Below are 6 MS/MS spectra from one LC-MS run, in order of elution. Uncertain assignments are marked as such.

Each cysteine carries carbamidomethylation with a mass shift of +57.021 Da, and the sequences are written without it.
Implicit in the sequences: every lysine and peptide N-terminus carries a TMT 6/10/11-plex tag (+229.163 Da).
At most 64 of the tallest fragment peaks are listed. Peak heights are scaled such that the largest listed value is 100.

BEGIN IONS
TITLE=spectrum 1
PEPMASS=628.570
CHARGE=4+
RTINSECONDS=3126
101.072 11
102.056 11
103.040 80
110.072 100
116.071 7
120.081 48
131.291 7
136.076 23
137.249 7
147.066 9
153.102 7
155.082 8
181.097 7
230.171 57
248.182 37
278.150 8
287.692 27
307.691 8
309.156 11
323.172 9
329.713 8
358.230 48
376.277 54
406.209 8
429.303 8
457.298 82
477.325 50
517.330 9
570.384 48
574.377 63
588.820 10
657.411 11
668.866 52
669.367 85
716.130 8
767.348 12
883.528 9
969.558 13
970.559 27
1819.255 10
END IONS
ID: QVLPSGASHFT[Phospho]PPQT[Phospho]PTK
Assignment confidence: near certain
Other candidates: none close
Modified residues: phosphorylation on T11 and phosphorylation on T15
Monoisotopic mass: 2510.2377 Da
Source protein: Caskin-1 (Caskin1, Q6P9K8)
Order taken from the database: P4-S8, H9-T15
Peaks accounted for:
101.07,imm Q
110.07,imm H
120.08,imm F
230.17,intact tag
287.69,y3²⁺
323.17,internal PPQ
358.23,b1
376.28,y1
429.30,a2
457.30,b2
477.33,y2
570.38,b3
574.38,y3
657.41,y4-H3PO4
668.87,b11-H3PO4²⁺
669.37,b11-H3PO4²⁺ 13C
969.56,b8

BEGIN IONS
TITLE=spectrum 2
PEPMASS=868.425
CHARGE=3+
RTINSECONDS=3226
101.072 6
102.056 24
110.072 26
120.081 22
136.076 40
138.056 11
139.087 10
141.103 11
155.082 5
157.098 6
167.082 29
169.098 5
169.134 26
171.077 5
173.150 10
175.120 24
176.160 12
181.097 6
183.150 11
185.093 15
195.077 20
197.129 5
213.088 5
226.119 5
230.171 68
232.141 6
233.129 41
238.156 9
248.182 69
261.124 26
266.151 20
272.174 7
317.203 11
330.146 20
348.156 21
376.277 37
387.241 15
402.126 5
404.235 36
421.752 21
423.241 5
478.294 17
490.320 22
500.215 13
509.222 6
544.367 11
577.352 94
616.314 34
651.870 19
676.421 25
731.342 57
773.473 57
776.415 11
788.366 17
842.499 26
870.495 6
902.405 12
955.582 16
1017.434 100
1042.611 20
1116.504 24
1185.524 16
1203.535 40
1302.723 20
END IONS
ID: SSPDDGNDVSPYSLS[Phospho]PVSNK
Assignment confidence: near certain
Other candidates: none close
Modified residues: phosphorylation on S15
Monoisotopic mass: 2602.2206 Da
Source protein: Fizzy-related protein homolog (Fzr1, Q9R1K5)
Order taken from the database: P3-D4, P11-S15
Peaks accounted for:
136.08,imm Y
157.10,internal SP-CO
167.08,internal SP-H2O
169.13,internal PV-CO
185.09,internal SP
197.13,internal PV
213.09,internal PD
230.17,intact tag
233.13,internal PY-CO
261.12,internal PY
317.20,b1
330.15,internal SPY-H2O
348.16,internal SPY
376.28,y1
387.24,y5²⁺
402.13,internal DDGN
404.24,b2
421.75,y6-H3PO4²⁺
478.29,y7-H3PO4²⁺
490.32,y2
577.35,y3
616.31,b4
651.87,y10-H3PO4²⁺
676.42,y4
731.34,b5
773.47,y5
788.37,b6
842.50,y6-H3PO4
902.41,b7
955.58,y7-H3PO4
1017.43,b8
1042.61,y8-H3PO4
1116.50,b9
1185.52,b10-H2O
1203.54,b10
1302.72,y10-H3PO4

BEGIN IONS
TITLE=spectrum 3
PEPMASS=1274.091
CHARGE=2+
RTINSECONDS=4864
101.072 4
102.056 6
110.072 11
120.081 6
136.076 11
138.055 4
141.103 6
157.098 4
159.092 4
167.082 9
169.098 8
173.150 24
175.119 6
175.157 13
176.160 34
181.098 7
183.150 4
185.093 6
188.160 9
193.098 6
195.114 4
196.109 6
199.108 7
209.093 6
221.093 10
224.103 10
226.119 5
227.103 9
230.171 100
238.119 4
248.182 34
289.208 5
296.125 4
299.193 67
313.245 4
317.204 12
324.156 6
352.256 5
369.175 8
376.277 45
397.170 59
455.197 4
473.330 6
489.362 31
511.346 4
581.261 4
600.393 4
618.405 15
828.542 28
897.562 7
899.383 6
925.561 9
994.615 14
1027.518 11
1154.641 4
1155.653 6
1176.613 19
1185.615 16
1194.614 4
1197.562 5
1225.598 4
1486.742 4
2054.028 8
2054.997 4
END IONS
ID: S[Phospho]PPEMLESDCPS[Phospho]PLELK
Assignment confidence: likely
Other candidates: SPPEMLES[Phospho]DCPS[Phospho]PLELK, long shot
Source protein: Dual specificity calcium/calmodulin-dependent 3',5'-cyclic nucleotide phosphodiesterase 1B (Pde1b, Q01065)
Peaks accounted for under the best match:
102.06,imm E
230.17,intact tag
324.16,internal PPE
369.18,a1
376.28,y1
397.17,b1
455.20,internal PPEM
489.36,y2
600.39,y3-H2O
618.41,y3
828.54,y5
897.56,y6-H3PO4
994.62,y7-H3PO4
1154.64,y8-H3PO4
1155.65,y8-H3PO4 13C
1197.56,b9-H3PO4

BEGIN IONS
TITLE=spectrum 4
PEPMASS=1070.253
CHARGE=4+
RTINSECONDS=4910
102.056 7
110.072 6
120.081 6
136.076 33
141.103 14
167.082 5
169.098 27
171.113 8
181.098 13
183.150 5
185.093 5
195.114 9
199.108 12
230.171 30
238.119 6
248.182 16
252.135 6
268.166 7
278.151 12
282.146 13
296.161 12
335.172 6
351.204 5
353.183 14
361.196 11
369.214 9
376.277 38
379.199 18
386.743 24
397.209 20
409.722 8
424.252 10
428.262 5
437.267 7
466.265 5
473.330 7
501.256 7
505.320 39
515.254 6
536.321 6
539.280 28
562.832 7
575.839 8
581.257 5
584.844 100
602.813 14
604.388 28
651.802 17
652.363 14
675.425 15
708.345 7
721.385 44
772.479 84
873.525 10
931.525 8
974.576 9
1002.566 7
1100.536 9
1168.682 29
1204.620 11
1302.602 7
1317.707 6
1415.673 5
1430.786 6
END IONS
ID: GHDLS[Phospho]PLASDILT[Phospho]NTSGSM[Oxidation]DEGDDYLPPTTPAVEK
Assignment confidence: long shot
Other candidates: GHDLS[Phospho]PLASDILTNTS[Phospho]GSM[Oxidation]DEGDDYLPPTTPAVEK, long shot; GHDLS[Phospho]PLASDILTNT[Phospho]SGSM[Oxidation]DEGDDYLPPTTPAVEK, long shot; GHDLS[Phospho]PLASDILTNTSGS[Phospho]M[Oxidation]DEGDDYLPPTTPAVEK, long shot
Source protein: Microtubule-associated protein 2 (Map2, P20357)
Peaks accounted for under the best match:
102.06,imm E
110.07,imm H
136.08,imm Y
141.10,internal PA-CO
169.10,internal PA
171.11,internal AV
181.10,internal PT-H2O
195.11,internal PP
199.11,internal PT
230.17,intact tag
268.17,internal PAV
278.15,internal PPT-H2O
296.16,internal PPT
361.20,b5-H3PO4²⁺
369.21,internal PLAS
376.28,y1
386.74,y5²⁺
397.21,internal PPTT
409.72,b6-H3PO4²⁺
424.25,b2
428.26,y6-H2O²⁺
437.27,y6²⁺
466.27,b7-H3PO4²⁺
505.32,y2
515.25,b7²⁺
536.32,y8²⁺
539.28,b3
575.84,y9-H2O²⁺
584.84,y9²⁺
602.81,b10-H3PO4²⁺
604.39,y3
651.80,b10²⁺
652.36,b4
675.43,y4
708.35,b11²⁺
721.39,b5-H3PO4
772.48,y5
873.53,y6
931.53,b7-H3PO4
974.58,y7
1002.57,b8-H3PO4
1100.54,b8
1168.68,y9
1204.62,b10-H3PO4
1302.60,b10
1317.71,b11-H3PO4
1415.67,b11
1430.79,b12-H3PO4

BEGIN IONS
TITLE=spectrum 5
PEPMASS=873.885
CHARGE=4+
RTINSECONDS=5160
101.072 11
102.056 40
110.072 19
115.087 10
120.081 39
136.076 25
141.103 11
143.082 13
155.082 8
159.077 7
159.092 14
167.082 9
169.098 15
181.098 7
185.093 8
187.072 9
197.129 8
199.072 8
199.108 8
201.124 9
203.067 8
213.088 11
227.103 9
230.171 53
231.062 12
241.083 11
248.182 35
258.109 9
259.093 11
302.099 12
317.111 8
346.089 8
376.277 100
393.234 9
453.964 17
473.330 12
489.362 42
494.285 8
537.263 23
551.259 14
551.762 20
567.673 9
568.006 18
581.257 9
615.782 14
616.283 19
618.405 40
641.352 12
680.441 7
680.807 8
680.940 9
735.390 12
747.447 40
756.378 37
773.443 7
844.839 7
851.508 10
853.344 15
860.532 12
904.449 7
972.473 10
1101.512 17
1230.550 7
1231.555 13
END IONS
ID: YTFDFS[Phospho]EEEDDDAAAADDSNDLEELK
Assignment confidence: very likely
Other candidates: none close
Modified residues: phosphorylation on S6
Monoisotopic mass: 3491.4707 Da
Source protein: DNA topoisomerase 2-beta (Top2b, Q64511)
Order taken from the database: F5-D21
Peaks accounted for:
102.06,imm E
120.08,imm F
136.08,imm Y
230.17,intact tag
258.11,internal DAA
302.10,internal DDA
317.11,internal DSN
346.09,internal DDD
376.28,y1
393.23,b1
489.36,y2
494.29,b2
618.41,y3
641.35,b3
747.45,y4
756.38,b4
860.53,y5
972.47,b6-H3PO4
1101.51,b7-H3PO4
1230.55,b8-H3PO4

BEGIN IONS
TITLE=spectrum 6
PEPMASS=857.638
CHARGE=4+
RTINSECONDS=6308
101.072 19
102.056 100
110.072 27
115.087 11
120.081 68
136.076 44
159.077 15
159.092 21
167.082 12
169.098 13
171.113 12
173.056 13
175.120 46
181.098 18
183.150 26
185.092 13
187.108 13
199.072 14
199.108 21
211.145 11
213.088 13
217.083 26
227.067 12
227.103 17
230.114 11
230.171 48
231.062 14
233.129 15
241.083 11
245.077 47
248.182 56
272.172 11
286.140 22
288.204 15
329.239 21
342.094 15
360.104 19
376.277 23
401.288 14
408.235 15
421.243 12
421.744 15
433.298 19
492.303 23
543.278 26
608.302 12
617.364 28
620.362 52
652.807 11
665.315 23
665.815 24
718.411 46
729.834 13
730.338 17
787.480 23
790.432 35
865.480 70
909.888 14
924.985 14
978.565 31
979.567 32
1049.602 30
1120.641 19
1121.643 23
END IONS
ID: VYQTS[Phospho]PTDEDEEDDESSAAALFTSELLR
Assignment confidence: toss-up
Other candidates: VYQT[Phospho]SPTDEDEEDDESSAAALFTSELLR, long shot
Source protein: Traf2 and NCK-interacting protein kinase (Tnik, P83510)
Peaks accounted for under the best match:
101.07,imm Q
102.06,imm E
120.08,imm F
136.08,imm Y
175.12,y1
230.11,internal SAA
230.17,intact tag
288.20,y2
329.24,b1
342.09,internal DED-H2O
360.10,internal DED
401.29,y3
492.30,b2
617.36,y5
620.36,b3
718.41,y6
790.43,b5-H3PO4
865.48,y7
978.57,y8
979.57,y8 13C
1049.60,y9
1120.64,y10
1121.64,y10 13C

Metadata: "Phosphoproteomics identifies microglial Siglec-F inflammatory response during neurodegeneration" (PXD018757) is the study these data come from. Species: Mus musculus. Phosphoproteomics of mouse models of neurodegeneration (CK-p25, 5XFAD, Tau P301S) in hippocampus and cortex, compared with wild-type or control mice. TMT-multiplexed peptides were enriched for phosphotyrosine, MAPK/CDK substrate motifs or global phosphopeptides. Sample details: method: TMT labelled, phosphopeptide enrichment, LC-MS/MS. Proteins were digested with trypsin. Peptides were fragmented with HCD.